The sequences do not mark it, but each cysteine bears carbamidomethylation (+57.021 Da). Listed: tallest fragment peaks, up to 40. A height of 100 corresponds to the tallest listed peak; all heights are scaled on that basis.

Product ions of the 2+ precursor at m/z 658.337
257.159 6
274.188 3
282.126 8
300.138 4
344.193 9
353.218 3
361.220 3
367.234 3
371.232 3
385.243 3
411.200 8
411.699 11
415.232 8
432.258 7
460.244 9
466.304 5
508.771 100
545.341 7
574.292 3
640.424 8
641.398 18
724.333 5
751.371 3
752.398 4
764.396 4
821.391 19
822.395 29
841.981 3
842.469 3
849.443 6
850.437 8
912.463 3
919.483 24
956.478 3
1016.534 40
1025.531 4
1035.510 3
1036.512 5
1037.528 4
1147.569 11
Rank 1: APMPPMQLFQR
Estimated probability: 90%
Not ruled out: none
Modifications: none; Chemical formula: C59H94N16O14S2; Calculated monoisotopic mass: 1314.6577 Da; Bond coverage: 3 of 10; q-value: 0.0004; Protein: Epoxide hydrolase (MXAN_1644, Q1DBS7); Position in protein: 132-142; Taxon: Myxococcus xanthus; Neutral mass: 1314.659 Da; Order not fixed by the main ion series: A1-P2, P5-R11
Peak labels:
282.126: b3-H2O
300.138: b3
460.244: y7²⁺
508.771: y8²⁺
574.292: y9²⁺
919.483: y7
1016.534: y8
1147.569: y9

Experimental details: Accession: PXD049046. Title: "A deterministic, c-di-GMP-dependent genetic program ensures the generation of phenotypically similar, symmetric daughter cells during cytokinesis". The sample comes from Myxococcus xanthus. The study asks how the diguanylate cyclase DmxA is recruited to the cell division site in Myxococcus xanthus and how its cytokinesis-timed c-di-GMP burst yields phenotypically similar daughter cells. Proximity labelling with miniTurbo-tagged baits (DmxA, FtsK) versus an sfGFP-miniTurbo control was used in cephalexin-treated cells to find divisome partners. Sample details: material: cells; treatment: biotin 100 µM and cephalexin 35 µg/ml; time: 4 h; medium: 1% CTT liquid medium; extract: streptavidin enrichment of biotinylated proteins, on-bead tryptic digest. The enzyme used for digestion was trypsin. The fragmentation method was HCD, and the measurements were made on Orbitrap Exploris 480.